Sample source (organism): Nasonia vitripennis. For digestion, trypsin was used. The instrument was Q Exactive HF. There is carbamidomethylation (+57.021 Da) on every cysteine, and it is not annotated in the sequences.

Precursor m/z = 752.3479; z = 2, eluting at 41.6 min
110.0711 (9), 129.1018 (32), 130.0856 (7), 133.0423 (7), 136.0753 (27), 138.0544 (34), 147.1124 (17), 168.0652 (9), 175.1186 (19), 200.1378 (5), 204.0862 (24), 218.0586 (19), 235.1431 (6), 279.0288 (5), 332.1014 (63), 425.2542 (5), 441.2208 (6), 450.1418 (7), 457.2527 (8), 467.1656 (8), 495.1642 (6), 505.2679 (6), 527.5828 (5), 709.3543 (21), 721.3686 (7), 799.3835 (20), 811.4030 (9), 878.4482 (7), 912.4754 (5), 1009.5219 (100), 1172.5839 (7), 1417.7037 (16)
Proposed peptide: CGNYPIMNLHER, confident
PTMs: only the fixed ones
Error: +3.6 ppm
Share of listed intensity explained: 56%
Protein match: ethanolamine-phosphate cytidylyltransferase (100117898, A0A7M7G492)
Species: Nasonia vitripennis
Residues the ladder does not order: C1-G2, M7-L9, H10-E11
Assignments:
- y1 +R, 175.1186
- y3 +HE, 441.2208
- y6 +MNL, 799.3835
- y7 +I, 912.4754
- y8 +P, 1009.5219
- y8 2+, 505.2679
- y9 +Y, 1172.5839
- b2 +CG, 218.0586
- b3 +N, 332.1014
- b4 +Y, 495.1642
- a1, 133.0423
- imm. H, 110.0711
- imm. Y, 136.0753